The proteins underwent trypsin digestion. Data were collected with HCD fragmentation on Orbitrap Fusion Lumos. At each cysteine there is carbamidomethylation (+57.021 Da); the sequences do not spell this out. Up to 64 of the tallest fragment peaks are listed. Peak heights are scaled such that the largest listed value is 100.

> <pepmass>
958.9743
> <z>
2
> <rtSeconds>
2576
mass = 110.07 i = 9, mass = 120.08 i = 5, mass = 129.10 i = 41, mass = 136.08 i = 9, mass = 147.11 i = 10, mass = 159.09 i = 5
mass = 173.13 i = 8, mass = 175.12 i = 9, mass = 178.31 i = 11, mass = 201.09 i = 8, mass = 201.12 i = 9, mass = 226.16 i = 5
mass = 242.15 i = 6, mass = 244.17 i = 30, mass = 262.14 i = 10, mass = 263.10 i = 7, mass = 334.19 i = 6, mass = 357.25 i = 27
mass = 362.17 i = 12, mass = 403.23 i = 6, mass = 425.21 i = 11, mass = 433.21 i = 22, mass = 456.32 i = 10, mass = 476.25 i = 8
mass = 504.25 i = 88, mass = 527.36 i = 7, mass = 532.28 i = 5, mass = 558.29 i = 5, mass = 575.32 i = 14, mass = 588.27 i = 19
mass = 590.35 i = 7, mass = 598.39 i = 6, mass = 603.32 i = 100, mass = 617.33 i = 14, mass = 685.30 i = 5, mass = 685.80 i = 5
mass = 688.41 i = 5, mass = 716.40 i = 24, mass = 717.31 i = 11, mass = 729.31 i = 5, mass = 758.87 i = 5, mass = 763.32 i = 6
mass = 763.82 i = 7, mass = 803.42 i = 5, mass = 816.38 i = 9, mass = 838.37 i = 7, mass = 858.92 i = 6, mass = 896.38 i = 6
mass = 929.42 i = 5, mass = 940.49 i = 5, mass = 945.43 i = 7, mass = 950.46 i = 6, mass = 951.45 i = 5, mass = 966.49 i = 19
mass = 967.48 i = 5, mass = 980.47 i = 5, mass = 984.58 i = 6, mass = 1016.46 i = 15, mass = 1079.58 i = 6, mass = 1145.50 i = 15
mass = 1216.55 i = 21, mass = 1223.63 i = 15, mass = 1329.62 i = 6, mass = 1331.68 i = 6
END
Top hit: SLAENADHIYLATDLDR (99%)
Explained intensity: 18%; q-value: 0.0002; Order taken from the database: S1-L2, A3-E4, N5-A6, D7-H8, L11-D14, L15-D16
Assignments:
* 110.07 = immonium H
* 136.08 = immonium Y
* 173.13 = a2
* 175.12 = y1
* 201.12 = b2
* 244.17 = a3
* 403.23 = y3
* 758.87 = y13++
* 803.42 = y7
* 838.37 = b8
* 858.92 = y15++
* 950.46 = p-NH3++
* 951.45 = b9
* 966.49 = y8
* 1079.58 = y9
* 1331.68 = y11